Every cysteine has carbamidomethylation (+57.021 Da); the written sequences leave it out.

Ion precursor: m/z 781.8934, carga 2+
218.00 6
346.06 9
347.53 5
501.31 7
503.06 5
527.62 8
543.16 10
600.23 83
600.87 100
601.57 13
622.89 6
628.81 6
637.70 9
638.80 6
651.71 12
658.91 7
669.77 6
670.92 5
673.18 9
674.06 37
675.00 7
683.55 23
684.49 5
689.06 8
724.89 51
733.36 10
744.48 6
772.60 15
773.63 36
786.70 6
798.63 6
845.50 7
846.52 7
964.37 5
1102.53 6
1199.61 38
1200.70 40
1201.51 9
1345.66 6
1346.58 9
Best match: DTFPQETSRPSVAK
How sure: 99%
PTMs: none
Monoisotopic mass: 1561.7736 Da
Precursor mass error: -0.9 ppm
Bonds covered: 7 of 13
Source protein: Protein moonraker (KIAA0753, Q2KHM9)
Residues: 421-434
Protein's organism: Homo sapiens
Precursor neutral mass: 1561.772 Da
What each peak is: 218.00 y2+, 346.06 b3-H2O+, 501.31 y5+, 600.23 y11++, 674.06 y12++, 744.48 y7+, 772.60 prec-H2O++, 845.50 y8+, 1102.53 y10+, 1199.61 y11+, 1345.66 b12+, 1346.58 y12+

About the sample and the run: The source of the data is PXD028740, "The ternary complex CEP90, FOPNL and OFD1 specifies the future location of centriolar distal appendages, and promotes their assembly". The sample is from Homo sapiens. Experimental condition: strain: HEK293 Flp-In T-REx; material: centrosome-nucleus complexes; extract: streptavidin pull-down (BioID). The protein sample was treated with trypsin for digestion. The instrument in this experiment was Orbitrap Fusion; ions were fragmented by CID. Fragments were measured at unit resolution, so match them within 0.5 m/z.